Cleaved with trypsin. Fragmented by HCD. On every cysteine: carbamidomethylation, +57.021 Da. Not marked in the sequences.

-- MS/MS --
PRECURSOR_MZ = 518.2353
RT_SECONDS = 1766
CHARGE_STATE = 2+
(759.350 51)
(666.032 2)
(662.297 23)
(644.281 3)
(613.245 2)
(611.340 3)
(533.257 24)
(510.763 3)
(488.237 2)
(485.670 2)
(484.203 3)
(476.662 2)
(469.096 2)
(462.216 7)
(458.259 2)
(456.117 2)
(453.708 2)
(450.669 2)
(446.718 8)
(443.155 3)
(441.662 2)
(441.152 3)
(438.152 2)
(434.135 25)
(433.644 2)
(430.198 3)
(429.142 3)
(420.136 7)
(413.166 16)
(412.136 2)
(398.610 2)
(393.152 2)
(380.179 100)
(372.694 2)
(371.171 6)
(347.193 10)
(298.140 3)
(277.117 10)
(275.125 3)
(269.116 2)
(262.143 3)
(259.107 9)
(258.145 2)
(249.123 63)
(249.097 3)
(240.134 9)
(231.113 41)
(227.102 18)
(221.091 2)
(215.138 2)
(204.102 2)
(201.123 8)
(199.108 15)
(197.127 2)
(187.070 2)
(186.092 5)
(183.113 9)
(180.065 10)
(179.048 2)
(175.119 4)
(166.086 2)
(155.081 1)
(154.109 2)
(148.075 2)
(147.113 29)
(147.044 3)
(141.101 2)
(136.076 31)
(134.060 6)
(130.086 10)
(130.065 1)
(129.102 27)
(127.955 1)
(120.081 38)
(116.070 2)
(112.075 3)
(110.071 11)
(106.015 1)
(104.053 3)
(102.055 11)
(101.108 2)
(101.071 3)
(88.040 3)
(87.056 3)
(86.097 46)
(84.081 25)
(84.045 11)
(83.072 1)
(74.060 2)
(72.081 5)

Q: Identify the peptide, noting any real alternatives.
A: EFPEADAEK (secure, 99%)

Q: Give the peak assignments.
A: {"y7++": 380.179, "a2+": 249.123, "y7+": 759.350, "immonium F": 120.081, "y1+": 147.113, "y1-H2O+": 129.102, "immonium K-NH3": 84.081, "y5+": 533.257, "y6+": 662.297, "internal PE": 227.102, "internal PEAD": 413.166, "internal PE-CO": 199.108, "immonium E-H2O": 84.045, "a1+": 102.055, "b2+": 277.117, "y1-NH3+": 130.086, "y3+": 347.193, "b2-H2O+": 259.107, "y4+": 462.216, "y7-H2O++": 371.171, "internal PEA": 298.140, "internal PEADA": 484.203, "immonium D": 88.040, "y6-H2O+": 644.281, "y2-H2O+": 258.145, "internal PEADAE": 613.245, "immonium K": 101.108, "y8++": 453.708, "internal AD": 187.070}

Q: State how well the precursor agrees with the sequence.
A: Using the theoretical m/z of 518.2351, one obtains an error of +0.4 ppm.

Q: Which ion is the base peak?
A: m/z 380.179 represents y7++, namely the last 7 residues (PEADAEK), charge 2+.

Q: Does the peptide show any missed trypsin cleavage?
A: No.